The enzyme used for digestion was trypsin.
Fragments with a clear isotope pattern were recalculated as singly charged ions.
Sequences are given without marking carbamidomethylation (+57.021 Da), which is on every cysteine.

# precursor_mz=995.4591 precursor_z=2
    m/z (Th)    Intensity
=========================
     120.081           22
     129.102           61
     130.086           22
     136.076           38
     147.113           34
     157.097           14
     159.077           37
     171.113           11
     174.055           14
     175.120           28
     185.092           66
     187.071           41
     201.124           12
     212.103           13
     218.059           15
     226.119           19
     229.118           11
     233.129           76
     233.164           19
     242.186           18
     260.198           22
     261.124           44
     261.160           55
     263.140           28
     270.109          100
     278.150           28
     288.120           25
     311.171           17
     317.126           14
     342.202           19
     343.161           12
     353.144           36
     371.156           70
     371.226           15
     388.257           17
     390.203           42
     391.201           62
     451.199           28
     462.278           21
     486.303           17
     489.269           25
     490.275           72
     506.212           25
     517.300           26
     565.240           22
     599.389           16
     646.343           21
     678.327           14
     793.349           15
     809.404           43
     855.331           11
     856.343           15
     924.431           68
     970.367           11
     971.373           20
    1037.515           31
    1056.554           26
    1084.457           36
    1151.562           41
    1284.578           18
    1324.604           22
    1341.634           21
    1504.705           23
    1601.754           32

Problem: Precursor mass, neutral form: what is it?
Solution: It comes to 1988.904 Da, via (m/z − 1.00728) × 2.

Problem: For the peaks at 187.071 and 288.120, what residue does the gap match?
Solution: The separation is 101.049, consistent with threonine (T) at residue mass 101.048.

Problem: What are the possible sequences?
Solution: DATTPYW[Trp->Kynurenin]NIDYEEQLK [90%]

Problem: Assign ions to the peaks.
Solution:
b3-H2O 270.109
b4-H2O 371.156
y7 924.431
y1-H2O 129.102
y6 809.404
b2 187.071
y9 1151.562
imm(Y) 136.076
a2 159.077
y1 147.113
y12 1601.754
y8 1037.515
PYW[Trp->Kynurenin] internal 451.199
y4 517.300
b3 288.120
y11 1504.705
y2 260.198
y1-NH3 130.086
PYW[Trp->Kynurenin]N internal 565.240
y10-NH3 1324.604
y10 1341.634
y5 646.343
y2-H2O 242.186
y3 388.257
PYW[Trp->Kynurenin]NID internal 793.349
y3-NH3 371.226
PYW[Trp->Kynurenin]NI internal 678.327
NID internal 343.161